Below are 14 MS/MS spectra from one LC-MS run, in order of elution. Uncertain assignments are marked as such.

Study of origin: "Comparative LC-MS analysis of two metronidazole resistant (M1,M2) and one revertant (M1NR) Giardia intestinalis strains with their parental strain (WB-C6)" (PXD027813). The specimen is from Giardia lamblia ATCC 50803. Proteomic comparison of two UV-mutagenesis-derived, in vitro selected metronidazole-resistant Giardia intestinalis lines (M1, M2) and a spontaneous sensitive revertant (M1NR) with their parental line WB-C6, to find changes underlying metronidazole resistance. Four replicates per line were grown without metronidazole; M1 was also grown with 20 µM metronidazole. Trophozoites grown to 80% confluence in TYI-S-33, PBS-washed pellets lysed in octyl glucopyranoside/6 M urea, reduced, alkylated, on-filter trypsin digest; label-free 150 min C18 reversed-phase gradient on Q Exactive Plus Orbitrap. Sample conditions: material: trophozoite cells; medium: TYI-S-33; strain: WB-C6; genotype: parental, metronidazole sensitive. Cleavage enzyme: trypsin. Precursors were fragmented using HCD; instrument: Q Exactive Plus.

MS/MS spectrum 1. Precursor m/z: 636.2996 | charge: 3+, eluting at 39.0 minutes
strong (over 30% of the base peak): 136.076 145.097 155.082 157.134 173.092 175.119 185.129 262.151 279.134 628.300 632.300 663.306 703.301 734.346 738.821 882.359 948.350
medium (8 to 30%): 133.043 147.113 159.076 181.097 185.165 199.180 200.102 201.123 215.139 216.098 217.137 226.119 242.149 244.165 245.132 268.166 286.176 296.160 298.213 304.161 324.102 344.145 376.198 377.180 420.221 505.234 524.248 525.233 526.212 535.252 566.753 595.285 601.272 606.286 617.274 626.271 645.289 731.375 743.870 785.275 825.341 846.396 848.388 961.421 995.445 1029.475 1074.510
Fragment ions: 175.119 (y1), 376.198 (y3), 505.234 (y4), 606.286 (y5), 663.306 (y6), 734.346 (y7), 848.388 (y8), 185.129 (b2), 298.213 (b3), 645.289 (y6-H2O), 157.134 (a2), 268.166 (int IAT-H2O), 286.176 (int IAT)
Proposed peptide: ALIATEDENTNAGTESNR isolated at M+1
Posterior probability: 99%
Other possibilities: none close
Theoretical neutral mass: 1904.8712 Da
Explained intensity: 23%
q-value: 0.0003

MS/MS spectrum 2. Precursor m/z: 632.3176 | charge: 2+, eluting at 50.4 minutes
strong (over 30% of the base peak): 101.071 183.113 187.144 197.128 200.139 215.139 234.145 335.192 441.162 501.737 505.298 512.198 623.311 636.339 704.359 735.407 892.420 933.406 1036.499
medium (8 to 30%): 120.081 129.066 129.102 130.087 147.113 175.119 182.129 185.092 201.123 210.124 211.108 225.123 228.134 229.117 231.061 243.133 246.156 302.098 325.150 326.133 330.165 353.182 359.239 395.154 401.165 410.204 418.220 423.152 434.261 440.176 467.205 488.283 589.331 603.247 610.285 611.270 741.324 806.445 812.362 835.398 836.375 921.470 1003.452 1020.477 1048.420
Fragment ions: 147.113 (y1), 234.145 (y2), 335.192 (y3), 434.261 (y4), 505.298 (y5), 636.339 (y6), 735.407 (y7), 806.445 (y8), 921.470 (y9), 1036.499 (y10), 228.134 (b2), 129.102 (y1-H2O), 130.087 (y1-NH3), 210.124 (b2-H2O), 211.108 (b2-NH3), 325.150 (b3-H2O), 326.133 (b3-NH3), 440.176 (b4-H2O), 441.162 (b4-NH3), 512.198 (b5-NH3), 610.285 (b6-H2O), 611.270 (b6-NH3), 741.324 (b7-H2O), 812.362 (b8-H2O), 101.071 (a1), 200.139 (a2), 623.311 (parent-H2O²⁺), 183.113 (int VT-H2O), 201.123 (int VT), 231.061 (int DD), 302.098 (int DDA), 401.165 (int VDDA)
Proposed peptide: QVDDAVMAVTSK
Posterior probability: 99%
Other possibilities: none close
Theoretical neutral mass: 1262.6177 Da
Precursor error: +2.4 ppm
Explained intensity: 61%
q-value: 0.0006

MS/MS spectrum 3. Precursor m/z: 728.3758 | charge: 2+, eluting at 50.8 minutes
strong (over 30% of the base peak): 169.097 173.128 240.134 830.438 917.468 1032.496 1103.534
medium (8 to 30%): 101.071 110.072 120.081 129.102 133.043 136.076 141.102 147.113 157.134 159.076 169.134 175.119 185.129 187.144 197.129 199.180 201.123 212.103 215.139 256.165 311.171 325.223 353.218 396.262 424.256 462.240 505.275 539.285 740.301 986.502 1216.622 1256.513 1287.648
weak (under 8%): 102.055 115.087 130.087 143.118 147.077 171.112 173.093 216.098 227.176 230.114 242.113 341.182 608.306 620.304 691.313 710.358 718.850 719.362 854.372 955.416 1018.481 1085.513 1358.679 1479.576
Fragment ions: 175.119 (y1), 505.275 (y4), 620.304 (y5), 830.438 (y7), 917.468 (y8), 1032.496 (y9), 1103.534 (y10), 1216.622 (y11), 1287.648 (y12), 1358.679 (y13), 169.097 (b2), 240.134 (b3), 353.218 (b4), 424.256 (b5), 539.285 (b6), 1085.513 (y10-H2O), 608.306 (b7-H2O), 141.102 (a2), 325.223 (a4), 396.262 (a5), 157.134 (int AL-CO), 185.129 (int AL), 212.103 (int TQ-H2O), 230.114 (int TQ), 256.165 (int AAL), 101.071 (imm. Q)
Proposed peptide: PAALADSPLDTQTR
Posterior probability: 99%
Other possibilities: none close
Theoretical neutral mass: 1454.7365 Da
Precursor error: +0.4 ppm
Explained intensity: 59%
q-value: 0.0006

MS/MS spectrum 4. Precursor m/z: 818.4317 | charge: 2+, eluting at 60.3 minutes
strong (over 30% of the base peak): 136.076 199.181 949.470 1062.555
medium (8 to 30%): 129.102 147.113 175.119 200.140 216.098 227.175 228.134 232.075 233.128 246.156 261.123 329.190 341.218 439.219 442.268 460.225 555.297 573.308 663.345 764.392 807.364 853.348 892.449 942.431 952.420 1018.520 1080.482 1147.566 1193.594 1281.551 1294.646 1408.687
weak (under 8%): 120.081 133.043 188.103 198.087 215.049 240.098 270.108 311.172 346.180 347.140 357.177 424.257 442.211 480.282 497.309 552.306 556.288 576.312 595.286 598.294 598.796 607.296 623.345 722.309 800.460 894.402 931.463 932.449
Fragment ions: 175.119 (y1), 576.312 (y5), 663.345 (y6), 764.392 (y7), 892.449 (y8), 949.470 (y9), 1062.555 (y10), 1193.594 (y11), 1294.646 (y12), 1408.687 (y13), 227.175 (b2), 341.218 (b3), 442.268 (b4), 573.308 (b5), 931.463 (y9-H2O), 932.449 (y9-NH3), 424.257 (b4-H2O), 555.297 (b5-H2O), 199.181 (a2), 188.103 (int NT-CO), 198.087 (int NT-H2O), 200.140 (int LN-CO), 216.098 (int NT), 228.134 (int LN), 346.180 (int TML), 347.140 (int NTM), 460.225 (int LNTM)
Proposed peptide: ILNTMLGQTSSNSIR isolated at M+1
Posterior probability: 99%
Other possibilities: none close
Theoretical neutral mass: 1633.8458 Da
Explained intensity: 60%
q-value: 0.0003

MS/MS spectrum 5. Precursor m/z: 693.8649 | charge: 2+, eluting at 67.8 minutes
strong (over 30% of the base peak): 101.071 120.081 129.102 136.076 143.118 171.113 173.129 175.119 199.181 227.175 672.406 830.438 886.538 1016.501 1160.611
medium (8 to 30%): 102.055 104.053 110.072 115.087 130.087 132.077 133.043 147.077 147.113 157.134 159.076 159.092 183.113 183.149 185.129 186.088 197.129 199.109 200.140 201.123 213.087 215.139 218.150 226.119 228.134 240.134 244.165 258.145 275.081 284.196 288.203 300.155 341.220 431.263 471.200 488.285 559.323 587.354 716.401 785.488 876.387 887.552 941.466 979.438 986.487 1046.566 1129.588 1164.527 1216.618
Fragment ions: 175.119 (y1), 288.203 (y2), 488.285 (y4), 587.354 (y5), 716.401 (y6), 830.438 (y7), 1016.501 (y8), 1129.588 (y9), 1216.618 (y10), 171.113 (b2), 258.145 (b3), 240.134 (b3-H2O), 143.118 (a2), 300.155 (int EVA), 102.055 (imm. E)
Proposed peptide: VASLE[Carbamidomethyl]NEVAELR
Posterior probability: 90%
Other possibilities: none close
Theoretical neutral mass: 1385.7151 Da
Precursor error: +0.1 ppm
Explained intensity: 26%
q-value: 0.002

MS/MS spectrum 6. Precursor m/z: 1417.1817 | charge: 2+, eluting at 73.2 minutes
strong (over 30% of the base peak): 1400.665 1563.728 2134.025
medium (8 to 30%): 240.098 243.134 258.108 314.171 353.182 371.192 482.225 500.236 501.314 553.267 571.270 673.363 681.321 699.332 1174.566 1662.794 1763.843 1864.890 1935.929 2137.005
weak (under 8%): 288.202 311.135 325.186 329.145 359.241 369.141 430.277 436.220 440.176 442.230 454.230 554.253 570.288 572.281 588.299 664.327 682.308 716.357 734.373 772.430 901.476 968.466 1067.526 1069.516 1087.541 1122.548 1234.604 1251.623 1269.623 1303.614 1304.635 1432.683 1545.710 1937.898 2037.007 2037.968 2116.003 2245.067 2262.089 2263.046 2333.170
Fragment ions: 288.202 (y2), 359.241 (y3), 430.277 (y4), 501.314 (y5), 673.363 (y7), 772.430 (y8), 901.476 (y9), 1087.541 (y11), 1174.566 (y12), 1303.614 (y13), 1400.665 (y14), 1563.728 (y15), 1662.794 (y16), 1763.843 (y17), 1864.890 (y18), 1935.929 (y19), 2134.025 (y21), 1067.526 (y21²⁺), 2262.089 (y22), 258.108 (b2), 371.192 (b3), 500.236 (b4), 571.270 (b5), 699.332 (b6), 968.466 (b9), 1069.516 (b10), 1269.623 (b12), 1432.683 (b13), 1545.710 (y15-H2O), 2116.003 (y21-H2O), 2245.067 (y22-NH3), 1122.548 (y22-H2O²⁺), 240.098 (b2-H2O), 353.182 (b3-H2O), 482.225 (b4-H2O), 553.267 (b5-H2O), 681.321 (b6-H2O), 682.308 (b6-NH3), 1251.623 (b12-H2O), 243.134 (int LE), 311.135 (int EAQ-H2O), 314.171 (int LEA), 329.145 (int EAQ), 442.230 (int QLEA)
Proposed peptide: EQLEAQPTATTVYPESGEEVGDAAALR isolated at M+1
Posterior probability: 99%
Other possibilities: none close
Theoretical neutral mass: 2831.3461 Da
Explained intensity: 87%
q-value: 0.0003

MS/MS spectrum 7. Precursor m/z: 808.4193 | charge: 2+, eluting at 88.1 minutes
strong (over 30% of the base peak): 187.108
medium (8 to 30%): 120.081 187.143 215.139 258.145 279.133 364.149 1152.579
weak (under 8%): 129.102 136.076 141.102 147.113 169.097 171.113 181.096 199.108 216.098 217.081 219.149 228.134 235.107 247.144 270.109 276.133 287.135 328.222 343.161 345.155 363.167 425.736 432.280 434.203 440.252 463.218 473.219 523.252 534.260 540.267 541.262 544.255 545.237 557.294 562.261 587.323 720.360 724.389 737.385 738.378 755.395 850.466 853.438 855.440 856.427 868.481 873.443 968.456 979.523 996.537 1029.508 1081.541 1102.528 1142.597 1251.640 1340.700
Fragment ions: 187.108 (y2), 258.145 (y3), 215.139 (b2), 328.222 (b3), 557.294 (b5), 755.395 (b7), 868.481 (b8), 996.537 (b9), 169.097 (y2-H2O), 540.267 (b5-NH3), 737.385 (b7-H2O), 850.466 (b8-H2O), 187.143 (a2), 171.113 (int PT-CO), 181.096 (int PT-H2O), 199.108 (int PT), 216.098 (int SQ), 228.134 (int LN), 235.107 (int FS), 276.133 (int QF), 287.135 (int SQA), 343.161 (int LND), 345.155 (int QFS-H2O), 363.167 (int QFS), 434.203 (int FSQA), 440.252 (int PTIQ), 587.323 (int PTIQF), 120.081 (imm. F)
Proposed peptide: TLLNDPTIQFSQAPA
Posterior probability: 99%
Other possibilities: none close
Theoretical neutral mass: 1614.8253 Da
Precursor error: -0.8 ppm
Explained intensity: 67%
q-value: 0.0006

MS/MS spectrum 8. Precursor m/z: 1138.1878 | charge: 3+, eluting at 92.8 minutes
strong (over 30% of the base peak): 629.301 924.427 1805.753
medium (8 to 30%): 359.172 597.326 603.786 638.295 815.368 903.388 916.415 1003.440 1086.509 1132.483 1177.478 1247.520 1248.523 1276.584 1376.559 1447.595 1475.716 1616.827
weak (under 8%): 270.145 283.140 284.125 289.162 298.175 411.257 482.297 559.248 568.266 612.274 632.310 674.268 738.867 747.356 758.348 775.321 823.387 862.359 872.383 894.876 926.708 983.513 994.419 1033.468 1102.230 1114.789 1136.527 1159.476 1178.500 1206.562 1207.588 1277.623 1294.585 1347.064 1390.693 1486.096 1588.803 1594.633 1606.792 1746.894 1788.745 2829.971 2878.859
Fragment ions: 289.162 (y2), 629.301 (y5), 758.348 (y6), 815.368 (y7), 916.415 (y8), 1003.440 (y9), 1132.483 (y10), 1247.520 (y11), 1376.559 (y12), 1447.595 (y13), 1594.633 (y14), 1805.753 (y16), 903.388 (y16²⁺), 298.175 (b3), 411.257 (b4), 482.297 (b5), 597.326 (b6), 924.427 (b9), 1206.562 (b12), 1606.792 (b16), 612.274 (y5-NH3), 1788.745 (y16-NH3), 894.876 (y16-NH3²⁺), 994.419 (y18-H2O²⁺), 1276.584 (b13-NH3), 1475.716 (b15-H2O), 1588.803 (b16-H2O), 283.140 (int PNA), 284.125 (int ADP), 359.172 (int PNF), 559.248 (int PNFAE), 1248.523 (y11 iso1)
Proposed peptide: TPVIADPDDPNASLSIPNFAEDESTGEPNENR isolated at M+1
Posterior probability: 99%
Other possibilities: none close
Theoretical neutral mass: 3410.5386 Da
Explained intensity: 71%
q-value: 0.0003

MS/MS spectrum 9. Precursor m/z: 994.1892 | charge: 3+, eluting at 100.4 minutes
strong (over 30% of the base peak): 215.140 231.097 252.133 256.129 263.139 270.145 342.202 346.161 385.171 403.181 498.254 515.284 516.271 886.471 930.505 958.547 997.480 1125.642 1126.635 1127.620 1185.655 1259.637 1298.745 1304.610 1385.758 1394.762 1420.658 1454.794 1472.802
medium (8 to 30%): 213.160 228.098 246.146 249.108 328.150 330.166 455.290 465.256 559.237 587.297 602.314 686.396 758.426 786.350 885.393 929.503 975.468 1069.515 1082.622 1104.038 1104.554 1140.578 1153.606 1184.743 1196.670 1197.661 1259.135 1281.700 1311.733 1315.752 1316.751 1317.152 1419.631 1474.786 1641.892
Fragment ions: 249.108 (y2), 346.161 (y3), 403.181 (y4), 516.271 (y5), 587.297 (y6), 758.426 (b7), 886.471 (b8), 1281.700 (b12), 1394.762 (b13), 1104.554 (b21²⁺), 231.097 (y2-H2O), 328.150 (y3-H2O), 385.171 (y4-H2O), 498.254 (y5-H2O), 1474.786 (b14-NH3), 270.145 (a3), 256.129 (int GPT), 686.396 (int PPHLLQ)
Proposed peptide: EAPPHLLQPVAQLPTSEQAEAALALGPTE isolated at M+2
Posterior probability: 90%
Other possibilities: none close
Theoretical neutral mass: 2977.5397 Da
Explained intensity: 29%
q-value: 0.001

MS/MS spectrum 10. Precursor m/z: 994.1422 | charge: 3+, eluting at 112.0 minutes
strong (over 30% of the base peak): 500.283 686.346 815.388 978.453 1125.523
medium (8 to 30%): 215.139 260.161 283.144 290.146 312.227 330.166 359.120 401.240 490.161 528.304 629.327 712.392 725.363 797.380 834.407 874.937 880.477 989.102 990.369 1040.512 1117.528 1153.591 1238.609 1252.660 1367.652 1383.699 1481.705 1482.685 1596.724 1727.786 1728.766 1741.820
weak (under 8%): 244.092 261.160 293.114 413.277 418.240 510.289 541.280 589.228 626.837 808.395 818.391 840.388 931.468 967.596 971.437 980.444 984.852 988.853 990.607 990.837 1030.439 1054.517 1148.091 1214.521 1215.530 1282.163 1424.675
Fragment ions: 290.146 (y2), 500.283 (y4), 629.327 (y5), 686.346 (y6), 815.388 (y7), 978.453 (y8), 1125.523 (y9), 1238.609 (y10), 1367.652 (y11), 1424.675 (y12), 1481.705 (y13), 1596.724 (y14), 312.227 (b3), 413.277 (b4), 528.304 (b5), 712.392 (b7), 880.477 (b9), 1040.512 (b10), 1153.591 (b11), 1252.660 (b12), 1383.699 (b13), 1741.820 (b17), 797.380 (y7-H2O), 510.289 (b5-H2O), 215.139 (int LT), 244.092 (int GGE), 261.160 (int IF), 293.114 (int YE), 330.166 (int LTD), 359.120 (int DGGE), 541.280 (int PAC[Carbamidomethyl]IV)
Proposed peptide: VVLTDPSPAC[Carbamidomethyl]IVMDGGEIFYEGEPIDR isolated at M+1
Posterior probability: 99%
Other possibilities: none close
Theoretical neutral mass: 2978.4042 Da
Explained intensity: 71%
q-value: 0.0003

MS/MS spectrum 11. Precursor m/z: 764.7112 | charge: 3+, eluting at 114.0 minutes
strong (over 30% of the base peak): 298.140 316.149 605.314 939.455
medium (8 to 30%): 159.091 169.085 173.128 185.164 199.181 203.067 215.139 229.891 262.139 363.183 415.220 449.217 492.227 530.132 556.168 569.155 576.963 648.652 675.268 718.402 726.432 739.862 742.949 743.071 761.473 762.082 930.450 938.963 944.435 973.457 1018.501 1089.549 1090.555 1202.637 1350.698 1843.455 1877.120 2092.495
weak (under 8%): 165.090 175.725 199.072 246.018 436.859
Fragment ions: 262.139 (y2), 363.183 (y3), 492.227 (y4), 605.314 (y5), 718.402 (y6), 1018.501 (y8), 1089.549 (y9), 1202.637 (y10), 938.963 (y16²⁺), 203.067 (b2), 316.149 (b3), 415.220 (b4), 930.450 (y16-NH3²⁺), 298.140 (b3-H2O), 675.268 (int PGDQNY), 159.091 (imm. W), 1090.555 (y9 iso1)
Proposed peptide: DSLVPGDQNYLANWLIETDK isolated at M+1
Posterior probability: 98%
Other possibilities: none close
Theoretical neutral mass: 2290.1117 Da
Explained intensity: 53%
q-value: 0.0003

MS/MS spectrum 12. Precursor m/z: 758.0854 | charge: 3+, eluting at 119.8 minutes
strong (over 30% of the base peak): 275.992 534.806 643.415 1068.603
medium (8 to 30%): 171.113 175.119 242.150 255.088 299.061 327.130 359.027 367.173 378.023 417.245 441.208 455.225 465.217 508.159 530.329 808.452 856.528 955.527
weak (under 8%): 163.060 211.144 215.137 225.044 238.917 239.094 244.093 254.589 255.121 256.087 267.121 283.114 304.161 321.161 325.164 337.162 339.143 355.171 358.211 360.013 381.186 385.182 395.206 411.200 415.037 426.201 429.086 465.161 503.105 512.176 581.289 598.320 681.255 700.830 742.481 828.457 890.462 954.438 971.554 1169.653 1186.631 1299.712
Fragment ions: 175.119 (y1), 304.161 (y2), 417.245 (y3), 530.329 (y4), 643.415 (y5), 742.481 (y6), 856.528 (y7), 971.554 (y8), 1068.603 (y9), 534.806 (y9²⁺), 1169.653 (y10), 171.113 (b2), 242.150 (b3), 598.320 (b6), 808.452 (b8), 955.527 (b9), 828.457 (y14-H2O²⁺), 581.289 (b6-NH3), 211.144 (int PL), 244.093 (int NE), 327.130 (int PDN), 358.211 (int PLF), 426.201 (int PDNV)
Proposed peptide: LGALNEPLFFTPDNVLLLER isolated at M+1
Posterior probability: 50%
Other possibilities: LGALNEPIFFTPDNVLLLER isolated at M+1 - 50%
I/L variants: identical fragment masses.

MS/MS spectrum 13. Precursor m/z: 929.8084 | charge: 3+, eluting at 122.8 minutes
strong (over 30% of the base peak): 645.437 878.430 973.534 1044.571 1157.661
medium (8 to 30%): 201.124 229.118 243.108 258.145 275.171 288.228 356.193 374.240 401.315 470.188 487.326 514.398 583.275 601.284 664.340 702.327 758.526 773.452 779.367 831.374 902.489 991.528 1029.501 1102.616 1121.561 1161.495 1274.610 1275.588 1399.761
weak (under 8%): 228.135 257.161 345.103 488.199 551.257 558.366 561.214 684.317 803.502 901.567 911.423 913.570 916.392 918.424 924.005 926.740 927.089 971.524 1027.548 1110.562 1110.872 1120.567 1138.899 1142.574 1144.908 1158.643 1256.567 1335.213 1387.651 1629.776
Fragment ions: 275.171 (y2), 374.240 (y3), 487.326 (y4), 558.366 (y5), 773.452 (y7), 902.489 (y8), 973.534 (y9), 1044.571 (y10), 1157.661 (y11), 1399.761 (y13), 229.118 (b2), 488.199 (b5), 601.284 (b6), 702.327 (b7), 831.374 (b8), 1161.495 (b11), 1387.651 (b13), 1629.776 (b15), 257.161 (y2-H2O), 258.145 (y2-NH3), 1027.548 (y10-NH3), 470.188 (b5-H2O), 583.275 (b6-H2O), 684.317 (b7-H2O), 1256.567 (b12-H2O), 201.124 (a2), 228.135 (int IN), 243.108 (int NQ), 356.193 (int INQ)
Proposed peptide: DLSDGLTESQDLINQIAAENTALVQK isolated at M+1
Posterior probability: 99%
Other possibilities: none close
Theoretical neutral mass: 2785.3981 Da
Explained intensity: 56%
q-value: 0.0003

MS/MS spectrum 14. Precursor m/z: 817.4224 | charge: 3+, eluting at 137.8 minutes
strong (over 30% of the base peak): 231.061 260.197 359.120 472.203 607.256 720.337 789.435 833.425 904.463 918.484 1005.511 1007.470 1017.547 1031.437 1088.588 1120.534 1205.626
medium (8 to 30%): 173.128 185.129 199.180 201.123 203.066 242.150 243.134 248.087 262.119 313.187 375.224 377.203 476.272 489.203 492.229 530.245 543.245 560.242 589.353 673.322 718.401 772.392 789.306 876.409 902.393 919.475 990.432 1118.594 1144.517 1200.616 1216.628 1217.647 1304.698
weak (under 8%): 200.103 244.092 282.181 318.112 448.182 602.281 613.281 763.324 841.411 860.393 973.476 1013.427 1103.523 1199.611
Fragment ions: 377.203 (y3), 492.229 (y4), 607.256 (y5), 720.337 (y6), 833.425 (y7), 904.463 (y8), 1017.547 (y9), 1088.588 (y10), 262.119 (b2), 448.182 (b4), 763.324 (b7), 876.409 (b8), 1120.534 (b10), 1199.611 (y11-NH3), 990.432 (b9-NH3), 313.187 (int IQA), 1200.616 (y11-NH3 iso1)
Proposed peptide: FNADSIDIMLIQAIALIDDTEK isolated at M+1
Posterior probability: 99%
Other possibilities: none close
Theoretical neutral mass: 2448.2458 Da
Explained intensity: 31%
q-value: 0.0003